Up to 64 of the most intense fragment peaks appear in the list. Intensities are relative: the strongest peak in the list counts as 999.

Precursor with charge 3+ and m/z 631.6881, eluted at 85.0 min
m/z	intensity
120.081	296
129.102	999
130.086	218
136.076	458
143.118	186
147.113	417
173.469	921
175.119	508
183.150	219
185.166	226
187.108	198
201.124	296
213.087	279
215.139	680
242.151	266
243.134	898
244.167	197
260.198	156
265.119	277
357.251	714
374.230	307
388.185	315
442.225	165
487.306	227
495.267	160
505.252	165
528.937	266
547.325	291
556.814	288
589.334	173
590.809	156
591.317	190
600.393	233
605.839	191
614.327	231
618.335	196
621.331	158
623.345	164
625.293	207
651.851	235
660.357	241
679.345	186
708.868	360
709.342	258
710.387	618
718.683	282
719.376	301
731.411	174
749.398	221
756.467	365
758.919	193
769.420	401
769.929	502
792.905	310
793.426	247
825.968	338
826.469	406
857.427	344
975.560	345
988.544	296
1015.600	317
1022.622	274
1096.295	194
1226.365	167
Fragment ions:
147.113	y1
260.198	y2
357.251	y3
1015.600	y9
769.420	y13^2+
825.968	y14^2+
243.134	b2
719.376	b12^2+
129.102	y1-18
130.086	y1-17
215.139	a2
136.076	immonium Y
769.929	y13^2+ isotope
826.469	y14^2+ isotope
Candidate: IEIAQK[Carboxymethyl]HPDIYAVPIK
Assignment confidence: 35%
Close rivals: another sequence or form, probability 65%

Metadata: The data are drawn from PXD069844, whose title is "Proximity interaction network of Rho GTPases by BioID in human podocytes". The sample analysed here came from Homo sapiens. Recorded for this sample: material: immortalized podocytes, streptavidin pulldown; treatment: BioID bait Cdc42; genotype: wild type. Protease used: trypsin. Recorded on Orbitrap Fusion.